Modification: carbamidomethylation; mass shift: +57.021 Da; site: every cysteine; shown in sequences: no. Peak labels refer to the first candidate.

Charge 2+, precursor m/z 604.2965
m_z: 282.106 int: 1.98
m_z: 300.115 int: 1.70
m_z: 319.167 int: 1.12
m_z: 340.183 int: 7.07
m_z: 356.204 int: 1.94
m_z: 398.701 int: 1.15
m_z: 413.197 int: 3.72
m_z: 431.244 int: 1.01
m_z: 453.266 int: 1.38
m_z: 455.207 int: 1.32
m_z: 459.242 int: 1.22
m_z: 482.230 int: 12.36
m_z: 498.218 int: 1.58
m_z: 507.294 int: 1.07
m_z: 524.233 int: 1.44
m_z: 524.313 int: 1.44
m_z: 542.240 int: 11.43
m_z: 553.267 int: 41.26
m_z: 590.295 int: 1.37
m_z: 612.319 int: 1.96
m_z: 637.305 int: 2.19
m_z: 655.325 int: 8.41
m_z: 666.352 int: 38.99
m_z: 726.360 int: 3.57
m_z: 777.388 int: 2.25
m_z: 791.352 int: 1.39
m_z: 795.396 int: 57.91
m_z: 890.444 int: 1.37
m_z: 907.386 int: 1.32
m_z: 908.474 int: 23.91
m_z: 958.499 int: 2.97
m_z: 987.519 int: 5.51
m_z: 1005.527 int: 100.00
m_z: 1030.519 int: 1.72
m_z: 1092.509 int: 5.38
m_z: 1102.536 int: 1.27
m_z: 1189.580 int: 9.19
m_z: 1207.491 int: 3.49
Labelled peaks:
* 319.167 = y3
* 482.230 = y4
* 553.267 = y5
* 666.352 = y6
* 795.396 = y7
* 908.474 = y8
* 1005.527 = y9
* 300.115 = b3
* 413.197 = b4
* 542.240 = b5
* 655.325 = b6
* 726.360 = b7
* 777.388 = y7-H2O
* 987.519 = y9-H2O
* 282.106 = b3-H2O
* 524.233 = b5-H2O
* 637.305 = b6-H2O
* 340.183 = int. PLE
* 453.266 = int. PLEI
Putative peptide: DSPLEIAYGSR - 0.99
Error: -8.0 ppm | Share of listed intensity explained: 89% | Cleavages seen: 7 of 10 | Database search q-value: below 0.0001 | Taxon: Periconia digitata | Measured neutral mass: 1206.578 Da | Stretches of unproven order: D1-S2, G9-R11

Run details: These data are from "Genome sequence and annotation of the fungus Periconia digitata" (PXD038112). The sample material stems from Periconia digitata. Experimental condition: strain: Y3 (CNCM I-4278); material: mycelium. Digestion: trypsin. Source instrument: timsTOF Pro.